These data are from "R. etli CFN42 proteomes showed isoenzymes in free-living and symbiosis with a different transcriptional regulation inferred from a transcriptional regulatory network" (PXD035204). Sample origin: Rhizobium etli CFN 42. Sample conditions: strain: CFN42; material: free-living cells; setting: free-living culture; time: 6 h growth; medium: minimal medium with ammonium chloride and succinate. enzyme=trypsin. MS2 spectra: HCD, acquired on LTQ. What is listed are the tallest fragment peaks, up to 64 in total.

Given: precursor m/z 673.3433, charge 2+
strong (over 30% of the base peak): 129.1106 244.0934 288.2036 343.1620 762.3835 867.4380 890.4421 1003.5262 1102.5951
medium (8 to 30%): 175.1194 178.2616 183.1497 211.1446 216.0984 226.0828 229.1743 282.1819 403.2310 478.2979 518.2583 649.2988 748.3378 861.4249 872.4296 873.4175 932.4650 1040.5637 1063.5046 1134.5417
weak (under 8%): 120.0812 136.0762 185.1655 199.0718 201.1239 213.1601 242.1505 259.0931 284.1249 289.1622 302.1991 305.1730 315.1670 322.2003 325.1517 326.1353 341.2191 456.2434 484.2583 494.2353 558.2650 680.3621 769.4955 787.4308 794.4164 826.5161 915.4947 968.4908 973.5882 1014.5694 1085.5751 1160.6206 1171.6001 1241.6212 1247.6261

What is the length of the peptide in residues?
It has 11 residues.

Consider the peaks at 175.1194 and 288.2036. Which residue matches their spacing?
Peak-to-peak difference 113.0842; matches leucine or isoleucine (L/I), residue mass 113.0841.

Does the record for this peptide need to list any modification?
The answer is no.

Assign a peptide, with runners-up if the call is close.
NEVLQLMDDLR
How sure: 99%

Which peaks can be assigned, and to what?
- y(1), 175.1194
- y(2), 288.2036
- y(3), 403.2310
- y(4), 518.2583
- y(5), 649.2988
- y(5)^2+, 325.1517
- y(6), 762.3835
- y(7), 890.4421
- y(8), 1003.5262
- y(9), 1102.5951
- b(2), 244.0934
- b(3), 343.1620
- b(4), 456.2434
- y(7)-H2O, 872.4296
- y(7)-NH3, 873.4175
- y(9)-NH3, 1085.5751
- b(2)-H2O, 226.0828
- b(3)-NH3, 326.1353
- b(6)-NH3, 680.3621
- a(2), 216.0984
- a(3), 315.1670
- int VL-CO, 185.1655
- int VL, 213.1601
- int LQ, 242.1505
- int VLQ, 341.2191

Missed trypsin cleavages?
Count: 0.

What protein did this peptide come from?
Lipoyl synthase (lipA, Q2K8V9), residues 235 to 245.